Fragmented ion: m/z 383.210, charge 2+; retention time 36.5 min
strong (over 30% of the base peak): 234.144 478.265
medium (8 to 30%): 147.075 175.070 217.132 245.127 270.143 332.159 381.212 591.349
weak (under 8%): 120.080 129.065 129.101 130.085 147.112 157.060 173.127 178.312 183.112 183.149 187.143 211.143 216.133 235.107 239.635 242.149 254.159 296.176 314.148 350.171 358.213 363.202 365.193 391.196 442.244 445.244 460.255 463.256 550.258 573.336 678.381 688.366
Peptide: SSIPFSK
Reliability: secure
Calculated monoisotopic mass: 764.4069 Da; Intensity explained: 90%; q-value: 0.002; Observed mass: 764.405 Da; Specificity: one end was not made by the enzyme; Order taken from the database: none
Ion assignments:
m/z 147.112: y1
m/z 234.144: y2
m/z 381.212: y3
m/z 478.265: y4
m/z 239.635: y4++
m/z 591.349: y5
m/z 296.176: y5++
m/z 678.381: y6
m/z 175.070: b2
m/z 129.101: y1-H2O
m/z 130.085: y1-NH3
m/z 216.133: y2-H2O
m/z 363.202: y3-H2O
m/z 460.255: y4-H2O
m/z 573.336: y5-H2O
m/z 157.060: b2-H2O
m/z 270.143: b3-H2O
m/z 147.075: a2
m/z 183.149: int. IP-CO
m/z 211.143: int. IP
m/z 217.132: int. PF-CO
m/z 235.107: int. FS
m/z 245.127: int. PF
m/z 314.148: int. PFS-H2O
m/z 332.159: int. PFS
m/z 358.213: int. IPF
m/z 445.244: int. SIPF
m/z 120.080: imm F

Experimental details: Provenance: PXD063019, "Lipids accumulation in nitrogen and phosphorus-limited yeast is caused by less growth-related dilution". Organisms in this study: Yarrowia lipolytica and Rhodotorula toruloides. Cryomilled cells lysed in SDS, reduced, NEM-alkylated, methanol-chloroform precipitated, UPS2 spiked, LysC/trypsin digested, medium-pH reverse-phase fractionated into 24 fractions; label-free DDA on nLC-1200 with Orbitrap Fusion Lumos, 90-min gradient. Sample conditions: strain: IFO0880; material: cells; method: label-free data-dependent acquisition, Orbitrap Fusion Lumos. The digesting enzyme was trypsin. Dissociation method: HCD.